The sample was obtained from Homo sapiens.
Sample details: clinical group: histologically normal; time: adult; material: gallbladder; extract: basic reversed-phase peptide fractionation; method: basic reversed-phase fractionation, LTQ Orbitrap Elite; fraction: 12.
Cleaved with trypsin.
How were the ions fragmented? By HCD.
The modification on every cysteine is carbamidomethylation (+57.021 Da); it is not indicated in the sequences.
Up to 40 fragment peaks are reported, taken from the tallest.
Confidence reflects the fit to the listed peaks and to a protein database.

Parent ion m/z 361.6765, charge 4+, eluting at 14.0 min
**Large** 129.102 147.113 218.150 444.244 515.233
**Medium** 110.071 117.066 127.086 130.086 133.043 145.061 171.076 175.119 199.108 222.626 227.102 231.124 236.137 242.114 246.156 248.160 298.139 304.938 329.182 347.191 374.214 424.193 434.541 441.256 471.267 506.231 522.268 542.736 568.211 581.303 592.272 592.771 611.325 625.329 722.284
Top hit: [+43.0058]-VGSKCCKHPEAK
Probability: 99%
Close rivals: -
Mods: carbamylation on the N-terminus
Formula: C58H98N20O19S2
Theoretical neutral mass: 1442.6759 Da
Explained intensity: 51%
Matched peaks: 129.102 y1-H2O; 444.244 y4; 515.233 y8(2+); 218.150 y2; 147.113 y1; 222.626 y4(2+); 130.086 y1-NH3; 298.139 internal PEA; 434.541 y11(3+); 329.182 y3-H2O; 581.303 y5; 347.191 y3; 133.043 imm C(cam); 506.231 y8-H2O(2+); 110.071 imm H